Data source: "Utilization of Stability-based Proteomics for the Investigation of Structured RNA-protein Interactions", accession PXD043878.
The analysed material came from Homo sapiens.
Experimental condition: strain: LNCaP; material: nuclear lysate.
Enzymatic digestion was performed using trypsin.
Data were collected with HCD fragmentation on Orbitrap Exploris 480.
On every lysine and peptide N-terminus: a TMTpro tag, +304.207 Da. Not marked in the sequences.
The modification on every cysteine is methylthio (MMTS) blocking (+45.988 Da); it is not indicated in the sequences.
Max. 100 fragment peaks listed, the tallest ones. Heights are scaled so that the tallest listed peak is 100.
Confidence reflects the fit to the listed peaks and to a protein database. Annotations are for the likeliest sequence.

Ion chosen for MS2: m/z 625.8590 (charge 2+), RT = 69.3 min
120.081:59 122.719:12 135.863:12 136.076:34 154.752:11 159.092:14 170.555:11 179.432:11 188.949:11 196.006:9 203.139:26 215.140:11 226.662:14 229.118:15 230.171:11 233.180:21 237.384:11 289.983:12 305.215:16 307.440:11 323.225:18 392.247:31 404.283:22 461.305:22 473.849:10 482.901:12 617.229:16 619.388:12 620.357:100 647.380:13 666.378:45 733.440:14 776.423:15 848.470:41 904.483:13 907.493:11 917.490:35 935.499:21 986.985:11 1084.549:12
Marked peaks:
- y2, 203.139
- b1, 392.247
- b3, 620.357
- b4, 733.440
- b5, 848.470
- b6, 935.499
- b6-18, 917.490
- cleaved tag, 305.215
Proposed sequence: SLDLDSIIA
Certainty: 0.99
Alternatives: nothing close
Elemental formula: C49[13C]7H96N10[15N]2O19
Theoretical neutral mass: 1249.7090 Da
Explained intensity: 35%
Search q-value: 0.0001
Neutral mass: 1249.703 Da
Order taken from the database: L2-D3, I8-A9